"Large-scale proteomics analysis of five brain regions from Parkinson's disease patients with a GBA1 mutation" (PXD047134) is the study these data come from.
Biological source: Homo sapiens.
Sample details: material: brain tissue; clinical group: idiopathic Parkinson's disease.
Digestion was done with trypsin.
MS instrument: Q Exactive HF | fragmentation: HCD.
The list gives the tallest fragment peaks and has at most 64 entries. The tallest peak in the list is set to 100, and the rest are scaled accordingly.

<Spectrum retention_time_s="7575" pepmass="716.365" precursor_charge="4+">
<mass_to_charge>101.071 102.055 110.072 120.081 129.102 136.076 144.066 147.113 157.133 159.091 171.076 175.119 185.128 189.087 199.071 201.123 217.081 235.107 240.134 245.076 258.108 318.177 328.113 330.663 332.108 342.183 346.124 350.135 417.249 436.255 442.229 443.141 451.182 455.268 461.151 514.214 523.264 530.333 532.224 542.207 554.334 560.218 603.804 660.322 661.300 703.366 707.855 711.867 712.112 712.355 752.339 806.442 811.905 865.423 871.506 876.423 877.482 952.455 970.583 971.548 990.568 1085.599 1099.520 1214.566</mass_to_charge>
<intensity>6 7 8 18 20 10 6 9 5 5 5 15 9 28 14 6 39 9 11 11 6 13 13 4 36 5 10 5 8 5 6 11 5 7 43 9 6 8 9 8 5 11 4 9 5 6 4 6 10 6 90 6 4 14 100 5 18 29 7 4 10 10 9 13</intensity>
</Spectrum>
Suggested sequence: EKQQELVQKEESTVFSQAIHYANR
Confidence in the match: 90%
Modifications: none
Calculated mass: 2861.4308 Da
Matched intensity: 15%
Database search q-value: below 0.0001
Protein's organism: Homo sapiens
Precursor neutral mass: 2861.431 Da
Order taken from the database: E1-K9, E11-V14, F15-I19, Y21-N23
Explained peaks: {"101.071": "immonium Q", "102.055": "a1", "110.072": "immonium H", "120.081": "immonium F", "136.076": "immonium Y", "175.119": "y1", "240.134": "b2-H2O", "330.663": "y5++", "523.264": "y4", "603.804": "y10++", "660.322": "y5", "711.867": "prec-H2O++++", "712.112": "prec-NH3++++", "811.905": "y14++", "876.423": "y15++"}
Likely interfering peptide: DTEDVPMILVGNK (2+, m/z 715.86): y1 147.113, b2 217.081, y3 318.177, b3 346.124, y4 417.249, b4 461.151, y5 530.333, b5 560.218, y8 871.506, y9 970.583, y10 1085.599